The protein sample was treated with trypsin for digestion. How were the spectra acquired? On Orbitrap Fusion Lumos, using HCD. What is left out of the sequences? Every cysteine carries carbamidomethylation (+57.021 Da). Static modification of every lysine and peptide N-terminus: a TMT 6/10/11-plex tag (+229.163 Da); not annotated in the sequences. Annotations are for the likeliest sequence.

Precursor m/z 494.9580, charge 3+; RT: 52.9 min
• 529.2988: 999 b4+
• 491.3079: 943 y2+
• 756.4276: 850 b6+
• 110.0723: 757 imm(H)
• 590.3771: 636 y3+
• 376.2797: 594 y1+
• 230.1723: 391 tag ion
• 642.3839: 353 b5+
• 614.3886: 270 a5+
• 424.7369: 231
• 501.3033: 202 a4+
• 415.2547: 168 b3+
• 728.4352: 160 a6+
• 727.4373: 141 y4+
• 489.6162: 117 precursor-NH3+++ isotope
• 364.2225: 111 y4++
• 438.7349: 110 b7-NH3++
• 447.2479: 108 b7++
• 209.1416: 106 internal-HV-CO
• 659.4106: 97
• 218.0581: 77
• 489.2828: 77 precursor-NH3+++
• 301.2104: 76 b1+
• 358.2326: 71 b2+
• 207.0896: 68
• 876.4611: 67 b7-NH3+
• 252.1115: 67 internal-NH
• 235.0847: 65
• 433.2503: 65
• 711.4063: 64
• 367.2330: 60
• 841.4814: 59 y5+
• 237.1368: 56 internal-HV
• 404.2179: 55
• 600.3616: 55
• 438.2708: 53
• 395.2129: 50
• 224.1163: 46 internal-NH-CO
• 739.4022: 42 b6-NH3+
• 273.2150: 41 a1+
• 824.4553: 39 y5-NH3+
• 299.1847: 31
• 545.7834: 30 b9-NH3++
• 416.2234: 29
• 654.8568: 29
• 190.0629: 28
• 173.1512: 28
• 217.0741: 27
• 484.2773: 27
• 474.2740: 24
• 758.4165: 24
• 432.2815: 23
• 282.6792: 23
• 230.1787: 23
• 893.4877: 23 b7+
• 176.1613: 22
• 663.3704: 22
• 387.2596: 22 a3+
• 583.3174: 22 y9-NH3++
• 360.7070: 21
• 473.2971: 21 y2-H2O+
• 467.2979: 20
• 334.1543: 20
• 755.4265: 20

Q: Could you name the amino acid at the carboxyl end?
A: Lysine (K).

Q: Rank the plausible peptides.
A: AGGNINHVDK 99%

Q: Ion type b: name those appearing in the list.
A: b1, b2, b3, b4, b5, b6 and b7.